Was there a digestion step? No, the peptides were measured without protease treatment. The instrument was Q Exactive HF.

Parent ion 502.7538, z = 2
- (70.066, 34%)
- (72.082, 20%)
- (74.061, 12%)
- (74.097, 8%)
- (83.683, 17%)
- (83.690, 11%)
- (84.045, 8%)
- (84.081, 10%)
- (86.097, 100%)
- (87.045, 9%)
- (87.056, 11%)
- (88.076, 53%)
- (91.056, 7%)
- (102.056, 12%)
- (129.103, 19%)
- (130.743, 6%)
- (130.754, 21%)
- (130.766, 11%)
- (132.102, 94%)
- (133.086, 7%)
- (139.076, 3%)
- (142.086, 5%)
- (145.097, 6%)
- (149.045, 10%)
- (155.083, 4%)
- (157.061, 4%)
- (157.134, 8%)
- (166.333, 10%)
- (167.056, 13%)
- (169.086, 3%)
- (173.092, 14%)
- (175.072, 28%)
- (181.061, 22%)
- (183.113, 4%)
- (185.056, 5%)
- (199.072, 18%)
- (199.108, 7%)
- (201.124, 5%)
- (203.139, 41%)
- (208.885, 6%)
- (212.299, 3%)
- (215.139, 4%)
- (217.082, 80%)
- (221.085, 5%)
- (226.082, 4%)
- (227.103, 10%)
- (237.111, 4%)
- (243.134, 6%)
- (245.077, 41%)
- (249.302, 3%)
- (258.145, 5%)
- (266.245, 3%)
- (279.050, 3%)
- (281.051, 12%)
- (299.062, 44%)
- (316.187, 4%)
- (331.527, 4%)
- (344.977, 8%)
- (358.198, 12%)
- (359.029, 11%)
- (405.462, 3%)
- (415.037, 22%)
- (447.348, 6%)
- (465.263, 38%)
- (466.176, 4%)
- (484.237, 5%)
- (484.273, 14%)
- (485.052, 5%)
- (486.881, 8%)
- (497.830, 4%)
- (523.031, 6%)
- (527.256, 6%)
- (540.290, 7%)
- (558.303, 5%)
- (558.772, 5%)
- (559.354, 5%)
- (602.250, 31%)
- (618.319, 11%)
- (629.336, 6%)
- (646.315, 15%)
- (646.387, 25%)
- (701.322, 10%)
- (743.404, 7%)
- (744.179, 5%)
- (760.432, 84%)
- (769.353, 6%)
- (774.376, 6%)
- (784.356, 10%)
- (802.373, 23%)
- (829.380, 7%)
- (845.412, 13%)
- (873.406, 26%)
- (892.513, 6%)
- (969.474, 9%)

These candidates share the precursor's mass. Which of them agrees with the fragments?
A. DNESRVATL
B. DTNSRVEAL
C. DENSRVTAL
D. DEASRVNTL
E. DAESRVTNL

C, that is, DENSRVTAL. b and y ions matched in the spectrum: 6 for A, 5 for B, 10 for C, 4 for D and 2 for E.

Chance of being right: 0.99
Fragment ions: imm(L/I) 86.10, y1 132.10, y7 760.43, a2 217.08, y2 203.14, b2 245.08, b5 602.25, b8 873.41, y6 646.39, b7 802.37, imm(V) 72.08, int(TA) 173.09, a8 845.41, imm(T) 74.06, imm(E) 102.06, imm(N) 87.06, b6 701.32, b7-H2O 784.36, imm(E-H2O) 84.05, y7-NH3 743.40, int(TA-CO) 145.10, a7 774.38, y5 559.35, int(VT) 201.12, int(TA-H2O) 155.08, int(VT-H2O) 183.11